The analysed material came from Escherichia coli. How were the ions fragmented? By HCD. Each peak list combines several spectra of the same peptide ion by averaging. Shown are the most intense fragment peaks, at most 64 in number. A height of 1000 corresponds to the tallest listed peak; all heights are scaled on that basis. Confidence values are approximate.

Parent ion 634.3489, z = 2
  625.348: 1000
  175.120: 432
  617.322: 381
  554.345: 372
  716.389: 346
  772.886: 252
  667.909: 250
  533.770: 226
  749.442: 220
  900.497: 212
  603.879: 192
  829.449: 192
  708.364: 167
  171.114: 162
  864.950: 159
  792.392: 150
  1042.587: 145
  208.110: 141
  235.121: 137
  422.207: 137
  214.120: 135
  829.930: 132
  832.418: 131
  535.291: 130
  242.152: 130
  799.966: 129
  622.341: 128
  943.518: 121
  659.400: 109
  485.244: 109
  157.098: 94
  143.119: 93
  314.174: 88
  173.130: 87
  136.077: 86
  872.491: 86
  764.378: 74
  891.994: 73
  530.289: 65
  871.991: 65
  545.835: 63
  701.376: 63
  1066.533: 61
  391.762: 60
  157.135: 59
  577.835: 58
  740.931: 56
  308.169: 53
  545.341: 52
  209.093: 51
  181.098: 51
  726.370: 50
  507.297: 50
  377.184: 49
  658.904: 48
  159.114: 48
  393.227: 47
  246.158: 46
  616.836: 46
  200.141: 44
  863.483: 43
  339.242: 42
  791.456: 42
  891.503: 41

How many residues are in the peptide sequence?
11 residues in total.

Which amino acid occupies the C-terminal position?
Arginine [R].

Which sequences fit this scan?
QPVNIVSHFAR - high

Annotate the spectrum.
625.348	prec-H2O 2+
175.120	y1
617.322	y5
716.389	y6
1042.587	y9
208.110	b2-H2O
422.207	b4-NH3
535.291	b5-NH3
943.518	y8
530.289	y4
209.093	b2-NH3
393.227	y3
246.158	y2

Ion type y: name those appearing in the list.
y1, y2, y3, y4, y5, y6, y8 and y9.